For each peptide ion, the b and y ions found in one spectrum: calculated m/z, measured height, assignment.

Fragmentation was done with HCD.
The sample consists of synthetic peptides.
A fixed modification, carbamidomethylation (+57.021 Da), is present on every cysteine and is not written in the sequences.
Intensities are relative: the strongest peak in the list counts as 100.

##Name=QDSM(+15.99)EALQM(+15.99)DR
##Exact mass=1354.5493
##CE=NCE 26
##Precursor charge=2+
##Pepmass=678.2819
m/z | Intensity | label
--- | --- | ---
175.1190 | 11 | y1
244.0928 | 25 | b2
290.1459 | 14 | y2
331.1248 | 7 | b3
437.1813 | 43 | y3
478.1602 | 7 | b4
513.2231 | 11 | y8^2
556.7392 | 18 | y9^2
565.2399 | 100 | y4
607.2028 | 7 | b5
678.3239 | 57 | y5
749.3610 | 71 | y6
791.3240 | 7 | b7
878.4036 | 50 | y7
1025.4391 | 11 | y8
1112.4711 | 32 | y9
1227.4980 | 11 | y10
//

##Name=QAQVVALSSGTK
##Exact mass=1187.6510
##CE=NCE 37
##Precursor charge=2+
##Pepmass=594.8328
m/z | Intensity | label
--- | --- | ---
147.1128 | 34 | y1
200.1030 | 47 | b2
248.1605 | 16 | y2
305.1819 | 29 | y3
328.1616 | 40 | b3
392.2140 | 46 | y4
479.2460 | 79 | y5
592.3301 | 54 | y6
663.3672 | 100 | y7
762.4356 | 94 | y8
861.5040 | 41 | y9
989.5626 | 19 | y10
1060.5997 | 4 | y11
//

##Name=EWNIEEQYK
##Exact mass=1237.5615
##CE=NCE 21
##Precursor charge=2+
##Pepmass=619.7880
m/z | Intensity | label
--- | --- | ---
147.1128 | 7 | y1
310.1761 | 9 | y2
316.1292 | 13 | b2
430.1721 | 10 | b3
438.2347 | 8 | y3
462.2271 | 9 | y7^2
543.2562 | 4 | b4
555.2667 | 4 | y8^2
567.2773 | 25 | y4
672.2988 | 1 | b5
696.3199 | 100 | y5
809.4039 | 24 | y6
923.4469 | 41 | y7
//

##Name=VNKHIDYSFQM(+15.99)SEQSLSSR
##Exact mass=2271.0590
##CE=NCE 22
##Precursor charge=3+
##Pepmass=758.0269
m/z | Intensity | label
--- | --- | ---
175.1190 | 12 | y1
262.1510 | 12 | y2
349.1830 | 38 | y3
462.2671 | 24 | y4
520.7375 | 21 | y9^2
549.2991 | 41 | y5
552.7773 | 15 | b9^2
584.7668 | 32 | y10^2
592.3566 | 21 | b5
616.8066 | 53 | b10^2
658.3010 | 24 | y11^2
677.3577 | 44 | y6
690.3243 | 100 | b11^2
701.8170 | 21 | y12^2
707.3835 | 18 | b6
733.8403 | 32 | b12^2
783.3486 | 21 | y13^2
798.3616 | 38 | b13^2
806.4003 | 26 | y7
840.8621 | 24 | y14^2
862.3909 | 32 | b14^2
870.4468 | 24 | b7
893.4323 | 76 | y8
897.4042 | 12 | y15^2
905.9069 | 15 | b15^2
957.4789 | 15 | b8
962.4489 | 26 | b16^2
965.9336 | 15 | y16^2
1005.9649 | 9 | b17^2
1040.4677 | 44 | y9
1104.5472 | 21 | b9
1232.6058 | 6 | b10
//